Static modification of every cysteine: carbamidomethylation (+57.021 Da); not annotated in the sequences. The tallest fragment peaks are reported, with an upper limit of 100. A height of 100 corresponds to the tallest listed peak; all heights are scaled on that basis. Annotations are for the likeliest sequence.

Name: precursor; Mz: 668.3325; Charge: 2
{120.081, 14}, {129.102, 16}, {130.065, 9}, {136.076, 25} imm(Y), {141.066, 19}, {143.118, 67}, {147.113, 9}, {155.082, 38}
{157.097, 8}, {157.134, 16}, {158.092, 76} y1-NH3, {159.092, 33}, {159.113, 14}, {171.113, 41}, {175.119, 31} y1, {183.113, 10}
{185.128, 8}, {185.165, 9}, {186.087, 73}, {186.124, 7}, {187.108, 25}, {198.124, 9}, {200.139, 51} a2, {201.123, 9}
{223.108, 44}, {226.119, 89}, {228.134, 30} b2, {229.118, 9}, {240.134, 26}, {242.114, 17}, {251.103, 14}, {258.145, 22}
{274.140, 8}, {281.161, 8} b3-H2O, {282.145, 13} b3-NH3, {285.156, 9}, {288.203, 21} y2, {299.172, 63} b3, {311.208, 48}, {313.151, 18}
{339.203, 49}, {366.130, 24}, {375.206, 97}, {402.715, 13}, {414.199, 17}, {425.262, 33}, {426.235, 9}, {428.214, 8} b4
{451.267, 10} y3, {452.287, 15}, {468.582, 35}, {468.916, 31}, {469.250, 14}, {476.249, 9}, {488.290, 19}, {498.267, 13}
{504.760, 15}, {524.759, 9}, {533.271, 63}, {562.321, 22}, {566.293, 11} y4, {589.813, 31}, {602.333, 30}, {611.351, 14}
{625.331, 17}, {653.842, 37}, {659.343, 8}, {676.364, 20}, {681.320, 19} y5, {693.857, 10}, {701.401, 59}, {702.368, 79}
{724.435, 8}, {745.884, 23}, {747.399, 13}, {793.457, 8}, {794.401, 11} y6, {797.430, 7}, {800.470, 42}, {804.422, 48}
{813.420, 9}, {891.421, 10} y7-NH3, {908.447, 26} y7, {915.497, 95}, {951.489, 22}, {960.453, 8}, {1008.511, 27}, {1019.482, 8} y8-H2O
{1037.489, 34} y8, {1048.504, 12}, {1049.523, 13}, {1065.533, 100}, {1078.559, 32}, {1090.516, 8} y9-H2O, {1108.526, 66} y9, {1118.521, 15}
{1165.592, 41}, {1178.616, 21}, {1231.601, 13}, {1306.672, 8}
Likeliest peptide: NLAENLDDYLR
Chance of being right: 0.99
Modified residues: none
Formula: C57H90N16O21
Intensity explained: 20%
Bond coverage: 9 of 10
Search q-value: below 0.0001
Measured neutral mass: 1334.650 Da
Order not shown by the fragments: N1-L2
Likely interfering peptide: NAIDVGSRPYGQSAWSGKPGAIISVSPGAIGGFGANHHLR (6+, m/z 667.85): 186.087 is b2, 414.199 is b4, 425.262 is y3, 562.321 is y4, 676.364 is y5, 747.399 is y6, 804.422 is y7, 813.420 is b8, 951.489 is y8, 1008.511 is y9, 1065.533 is y10, 1178.616 is y11, 1306.672 is y13

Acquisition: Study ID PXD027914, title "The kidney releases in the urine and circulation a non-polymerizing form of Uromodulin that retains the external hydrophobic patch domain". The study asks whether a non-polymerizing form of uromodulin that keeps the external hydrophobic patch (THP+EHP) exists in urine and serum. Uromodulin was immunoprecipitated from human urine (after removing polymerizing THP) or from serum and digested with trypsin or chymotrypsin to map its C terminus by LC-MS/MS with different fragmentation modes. Sample details: organism: Homo sapiens; method: Orbitrap Fusion Lumos, trypsin digest, EThcD. Proteolysis: trypsin. Frag. method: HCD.